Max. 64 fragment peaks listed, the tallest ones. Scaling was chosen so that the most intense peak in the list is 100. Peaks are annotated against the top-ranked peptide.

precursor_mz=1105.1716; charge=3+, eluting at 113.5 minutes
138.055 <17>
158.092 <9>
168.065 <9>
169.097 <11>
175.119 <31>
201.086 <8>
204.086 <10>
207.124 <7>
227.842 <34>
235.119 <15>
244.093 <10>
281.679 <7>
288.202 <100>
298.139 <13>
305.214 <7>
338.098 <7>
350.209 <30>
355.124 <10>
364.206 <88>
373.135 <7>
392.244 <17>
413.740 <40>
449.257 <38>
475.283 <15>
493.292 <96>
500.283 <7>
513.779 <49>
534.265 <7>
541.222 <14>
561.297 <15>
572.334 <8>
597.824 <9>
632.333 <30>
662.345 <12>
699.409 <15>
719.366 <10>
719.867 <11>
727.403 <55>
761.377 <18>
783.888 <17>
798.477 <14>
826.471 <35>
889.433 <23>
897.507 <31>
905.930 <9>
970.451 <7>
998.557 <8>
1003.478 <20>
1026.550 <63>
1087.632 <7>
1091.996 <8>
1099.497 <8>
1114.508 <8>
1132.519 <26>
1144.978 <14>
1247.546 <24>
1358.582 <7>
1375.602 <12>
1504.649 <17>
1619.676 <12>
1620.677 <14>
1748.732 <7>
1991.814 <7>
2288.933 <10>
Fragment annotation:
158.09: y1-NH3
169.10: int(PA)
175.12: y1
201.09: int(AE)
207.12: int(PH-CO)
235.12: int(PH)
244.09: int(EN)
288.20: y2
298.14: int(AEP)
305.21: tag ion
355.12: int(ENE-H2O)
364.21: b4(2+)
373.14: int(ENE)
392.24: b1
413.74: b5(2+)
449.26: b6(2+)
475.28: b2-H2O
493.29: b2
513.78: b7(2+)
534.27: int(PHVAE)
541.22: int(PAENE)
561.30: y5
572.33: b3-H2O
597.82: b9(2+)
632.33: y6
662.35: b10(2+)
699.41: a4
719.37: b11(2+)
719.87: b11(2+) M+1
727.40: b4
761.38: y7
783.89: b12(2+)
798.48: a5
826.47: b5
889.43: y9
897.51: b6
998.56: a7
1003.48: y10
1026.55: b7
1099.50: prec-NH3(3+)
1114.51: y11-H2O
1132.52: y11
1247.55: y12
1358.58: y13-NH3
1375.60: y13
1504.65: y14
1619.68: y15
1620.68: y15 M+1
Hits:
#1 [TMTpro]-STPHVAEPAENEQDEQDENGAEASADLR	0.99
Mass error: -0.3 ppm; Explained intensity: 85%; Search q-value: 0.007; Organism: Homo sapiens; Observed mass: 3312.493 Da

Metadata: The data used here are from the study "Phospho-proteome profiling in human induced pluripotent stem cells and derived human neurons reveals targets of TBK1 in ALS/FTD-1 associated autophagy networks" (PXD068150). The sample material stems from Homo sapiens. Sample details: method: TMTpro 18-plex, Orbitrap HCD MS2. Protein cleavage by trypsin. MS2 fragmentation method: HCD.